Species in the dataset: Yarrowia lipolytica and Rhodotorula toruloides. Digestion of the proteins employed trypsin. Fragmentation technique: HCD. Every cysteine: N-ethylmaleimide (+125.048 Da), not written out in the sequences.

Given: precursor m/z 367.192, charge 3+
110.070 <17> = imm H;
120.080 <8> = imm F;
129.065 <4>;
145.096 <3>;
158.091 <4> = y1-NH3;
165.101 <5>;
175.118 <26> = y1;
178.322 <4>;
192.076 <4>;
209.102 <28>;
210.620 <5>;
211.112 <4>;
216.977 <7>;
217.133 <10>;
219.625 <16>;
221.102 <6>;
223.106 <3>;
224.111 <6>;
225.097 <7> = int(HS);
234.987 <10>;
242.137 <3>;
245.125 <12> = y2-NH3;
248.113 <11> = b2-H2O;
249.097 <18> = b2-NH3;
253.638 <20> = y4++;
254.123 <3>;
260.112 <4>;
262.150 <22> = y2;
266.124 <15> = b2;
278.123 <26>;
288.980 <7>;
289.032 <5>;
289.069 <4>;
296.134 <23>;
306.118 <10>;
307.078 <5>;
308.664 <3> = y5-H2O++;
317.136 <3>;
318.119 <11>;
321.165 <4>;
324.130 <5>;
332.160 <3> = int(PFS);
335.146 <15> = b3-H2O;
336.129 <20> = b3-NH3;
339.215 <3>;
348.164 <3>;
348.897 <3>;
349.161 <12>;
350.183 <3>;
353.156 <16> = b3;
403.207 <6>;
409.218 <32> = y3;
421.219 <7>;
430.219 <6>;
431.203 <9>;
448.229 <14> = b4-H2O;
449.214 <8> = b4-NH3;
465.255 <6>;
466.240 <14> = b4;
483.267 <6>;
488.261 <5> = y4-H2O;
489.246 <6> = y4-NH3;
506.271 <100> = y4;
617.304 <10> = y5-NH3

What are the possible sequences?
QHSLQPFSR
Match probability: 0.99
Alternative assignments: -

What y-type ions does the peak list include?
y1, y2, y3 and y4.

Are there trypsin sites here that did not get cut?
The peptide contains none.